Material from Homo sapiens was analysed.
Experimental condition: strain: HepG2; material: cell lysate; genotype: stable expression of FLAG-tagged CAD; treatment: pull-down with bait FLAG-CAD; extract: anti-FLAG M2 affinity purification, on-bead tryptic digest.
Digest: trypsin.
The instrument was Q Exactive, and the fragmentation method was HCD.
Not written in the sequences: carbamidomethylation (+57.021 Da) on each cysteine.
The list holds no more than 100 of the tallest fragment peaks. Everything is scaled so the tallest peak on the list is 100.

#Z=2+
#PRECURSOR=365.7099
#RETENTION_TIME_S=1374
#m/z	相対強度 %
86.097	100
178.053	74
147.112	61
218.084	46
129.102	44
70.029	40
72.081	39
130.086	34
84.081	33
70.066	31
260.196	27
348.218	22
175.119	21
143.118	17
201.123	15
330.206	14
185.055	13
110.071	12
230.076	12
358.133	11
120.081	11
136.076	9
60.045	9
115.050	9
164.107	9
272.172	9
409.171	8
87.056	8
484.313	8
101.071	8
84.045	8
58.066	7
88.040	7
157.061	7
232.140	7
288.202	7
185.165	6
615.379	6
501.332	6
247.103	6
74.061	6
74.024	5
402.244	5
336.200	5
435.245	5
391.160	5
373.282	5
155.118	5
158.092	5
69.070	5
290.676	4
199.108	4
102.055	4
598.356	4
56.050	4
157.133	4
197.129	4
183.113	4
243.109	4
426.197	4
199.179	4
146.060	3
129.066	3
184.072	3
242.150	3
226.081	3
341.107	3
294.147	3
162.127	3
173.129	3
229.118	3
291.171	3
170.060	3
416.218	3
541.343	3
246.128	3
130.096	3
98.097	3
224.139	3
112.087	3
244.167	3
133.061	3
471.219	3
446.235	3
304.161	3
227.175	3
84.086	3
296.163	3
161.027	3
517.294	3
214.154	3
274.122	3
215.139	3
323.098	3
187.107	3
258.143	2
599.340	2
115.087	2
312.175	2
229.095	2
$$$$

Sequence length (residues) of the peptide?
The peptide has 7 residues.

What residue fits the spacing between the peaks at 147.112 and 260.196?
The gap comes to 113.084. The residue that fits is leucine or isoleucine (L/I), residue mass 113.084.

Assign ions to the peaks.
y1 +K (147.112), y2 +L (260.196), y3 +L (373.282), b2 +ND (230.076), b4 +GA (358.133), b5 +L (471.219), y1-H2O (129.102), y1-NH3 (130.086), y5-NH3 (484.313), y6-H2O (598.356), y6-NH3 (599.340), b4-NH3 (341.107), a1 (87.056), int(GAL) (242.150), immonium K-NH3 (84.081), immonium L/I (86.097), immonium D (88.040)

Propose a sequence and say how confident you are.
NDGALLK - probable, 85%

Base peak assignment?
Peak at m/z 86.097, assigned immonium L/I: the immonium ion of leucine or isoleucine.

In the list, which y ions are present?
y1, y2 and y3.

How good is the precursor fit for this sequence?
The theoretical value, m/z 365.7083, yields a relative error of +4.3 ppm.

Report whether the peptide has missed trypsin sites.
None were missed.